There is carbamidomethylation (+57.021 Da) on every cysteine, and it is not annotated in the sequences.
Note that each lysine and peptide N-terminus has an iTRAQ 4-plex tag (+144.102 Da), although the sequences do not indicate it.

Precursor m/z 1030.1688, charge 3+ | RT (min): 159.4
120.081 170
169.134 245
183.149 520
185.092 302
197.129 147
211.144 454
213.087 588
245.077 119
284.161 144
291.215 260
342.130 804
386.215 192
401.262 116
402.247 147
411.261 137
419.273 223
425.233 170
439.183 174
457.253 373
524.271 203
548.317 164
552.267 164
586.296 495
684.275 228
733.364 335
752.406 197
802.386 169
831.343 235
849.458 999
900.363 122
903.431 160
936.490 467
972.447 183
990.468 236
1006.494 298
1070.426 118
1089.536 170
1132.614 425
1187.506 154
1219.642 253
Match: TAS[Phospho]AEFSTSVPDEPLLSPVSPGFEQK (80%); else T[Phospho]ASAEFSTSVPDEPLLSPVSPGFEQK (5%)
Positional isomers that this scan does not fully resolve.
Protein match: Serine/threonine-protein kinase D1 (Prkd1, Q62101) | Residues: 215-240 | Precursor neutral mass: 3087.485 Da
Ion assignments (first sequence):
120.081 170 imm F
169.134 245 internal VP-CO
183.149 520 internal PL-CO
185.092 302 internal SP
197.129 147 internal VP
211.144 454 internal PL
213.087 588 internal PD
245.077 119 internal DE
284.161 144 internal SVP
291.215 260 y1
342.130 804 internal PDE
386.215 192 b3-H3PO4
401.262 116 y2-H2O
402.247 147 y2-NH3
411.261 137 internal PLLS
419.273 223 y2
425.233 170 y6++
439.183 174 internal PDEP
457.253 373 b4-H3PO4
524.271 203 unknown
548.317 164 y3
552.267 164 internal PDEPL
586.296 495 b5-H3PO4
684.275 228 b5
733.364 335 b6-H3PO4
752.406 197 y5
802.386 169 unknown
831.343 235 b6
849.458 999 y6
900.363 122 b7-H2O
903.431 160 unknown
936.490 467 y7
972.447 183 unknown
990.468 236 unknown
1006.494 298 unknown
1070.426 118 unknown
1089.536 170 unknown
1132.614 425 y9
1187.506 154 b10-H2O
1219.642 253 y10

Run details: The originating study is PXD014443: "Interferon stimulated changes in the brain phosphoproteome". Derived from Mus musculus. The sample: material: primary astrocytes; extract: singly phosphorylated peptides; fraction: 2. Digestion protease: trypsin. Analysis was carried out on Q Exactive.